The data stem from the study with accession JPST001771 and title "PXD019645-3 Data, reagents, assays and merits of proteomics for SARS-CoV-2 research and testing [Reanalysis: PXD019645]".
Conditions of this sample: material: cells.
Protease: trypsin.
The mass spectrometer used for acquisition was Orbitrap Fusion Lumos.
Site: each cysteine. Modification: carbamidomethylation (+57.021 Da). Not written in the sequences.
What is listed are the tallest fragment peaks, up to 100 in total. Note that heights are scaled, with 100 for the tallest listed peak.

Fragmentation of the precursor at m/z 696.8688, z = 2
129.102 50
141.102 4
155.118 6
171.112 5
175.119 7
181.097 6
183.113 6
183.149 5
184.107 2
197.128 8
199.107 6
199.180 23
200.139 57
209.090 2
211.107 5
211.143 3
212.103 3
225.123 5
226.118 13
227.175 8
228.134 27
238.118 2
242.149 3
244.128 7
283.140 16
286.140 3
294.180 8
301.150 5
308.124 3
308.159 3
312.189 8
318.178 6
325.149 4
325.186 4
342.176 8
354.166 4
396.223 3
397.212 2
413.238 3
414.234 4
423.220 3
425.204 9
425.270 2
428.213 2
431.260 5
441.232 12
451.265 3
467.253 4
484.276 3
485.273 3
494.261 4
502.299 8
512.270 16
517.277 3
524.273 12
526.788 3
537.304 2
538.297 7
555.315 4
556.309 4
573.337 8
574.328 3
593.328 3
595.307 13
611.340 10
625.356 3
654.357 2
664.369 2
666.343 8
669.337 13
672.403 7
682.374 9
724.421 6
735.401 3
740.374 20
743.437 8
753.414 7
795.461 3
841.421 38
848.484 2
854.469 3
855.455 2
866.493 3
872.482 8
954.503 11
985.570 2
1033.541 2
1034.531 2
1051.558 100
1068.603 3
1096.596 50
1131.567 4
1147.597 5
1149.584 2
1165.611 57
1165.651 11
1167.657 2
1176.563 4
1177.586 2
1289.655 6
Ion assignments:
175.12 → y1 +R
451.27 → y3 +YL
538.30 → y4 +S
669.34 → y5 +M
740.37 → y6 +A
841.42 → y7 +T
954.50 → y8 +L
1051.56 → y9 +P
1165.61 → y10 +N
228.13 → b2 +NI
342.18 → b3 +N
1033.54 → y9-H2O
1034.53 → y9-NH3
517.28 → y9-H2O 2+
1147.60 → y10-H2O
211.11 → b2-NH3
325.15 → b3-NH3
200.14 → a2
183.15 → internal-PL-CO
184.11 → internal-NP-CO
211.14 → internal-PL
212.10 → internal-NP
294.18 → internal-PLT-H2O
312.19 → internal-PLT
325.19 → internal-INP
Best hit: NINPLTAMSYLR [99%]
Mods: none
Formula: C61H101N17O18S
Calculated monoisotopic mass: 1391.7231 Da
Bond coverage: 9 of 11
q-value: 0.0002